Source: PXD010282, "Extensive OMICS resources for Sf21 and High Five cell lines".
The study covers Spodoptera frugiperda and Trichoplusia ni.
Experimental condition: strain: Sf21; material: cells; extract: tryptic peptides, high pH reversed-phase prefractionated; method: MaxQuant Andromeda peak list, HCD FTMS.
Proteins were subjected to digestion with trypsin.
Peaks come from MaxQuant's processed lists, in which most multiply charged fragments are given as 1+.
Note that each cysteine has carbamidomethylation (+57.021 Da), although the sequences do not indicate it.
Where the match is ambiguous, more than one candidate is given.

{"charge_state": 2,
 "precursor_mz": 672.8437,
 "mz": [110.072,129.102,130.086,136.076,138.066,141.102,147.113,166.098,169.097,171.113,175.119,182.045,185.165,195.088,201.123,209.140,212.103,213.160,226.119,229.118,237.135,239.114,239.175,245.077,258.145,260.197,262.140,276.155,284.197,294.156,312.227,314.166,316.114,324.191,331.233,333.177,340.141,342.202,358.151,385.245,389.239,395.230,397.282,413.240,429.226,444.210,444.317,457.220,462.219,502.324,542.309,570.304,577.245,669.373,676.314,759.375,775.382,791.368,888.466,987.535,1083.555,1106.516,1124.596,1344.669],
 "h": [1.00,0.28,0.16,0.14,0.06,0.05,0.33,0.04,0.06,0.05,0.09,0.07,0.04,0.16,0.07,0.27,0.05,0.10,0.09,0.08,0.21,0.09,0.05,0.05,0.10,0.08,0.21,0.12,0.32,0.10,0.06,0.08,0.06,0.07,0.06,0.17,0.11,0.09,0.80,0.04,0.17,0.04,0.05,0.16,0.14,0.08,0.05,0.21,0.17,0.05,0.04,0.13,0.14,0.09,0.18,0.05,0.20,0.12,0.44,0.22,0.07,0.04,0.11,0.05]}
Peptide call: YGHVLVVDEADK
Match confidence: 99%
Modifications: none; Theoretical neutral mass: 1343.6721 Da; Error: +0.5 ppm; Neutral mass: 1343.673 Da; Residues the ladder does not order: Y1-G2
Peak assignments: immonium H 110.072, y1-H2O 129.102, y1-NH3 130.086, immonium Y 136.076, y1 147.113, internal VL-CO 185.165, internal GH 195.088, internal HV-CO 209.140, internal VL 213.160, internal HV 237.135, internal DE 245.077, y2 262.140, internal GHV 294.156, internal VLV 312.227, internal DEA 316.114, y3 333.177, b3-H2O 340.141, b3 358.151, a4 429.226, y4-H2O 444.210, b4 457.220, y4 462.219, a5 542.309, b5 570.304, y5 577.245, b6 669.373, y6 676.314, y7 775.382, y8 888.466, y9 987.535, b10 1083.555, y10 1124.596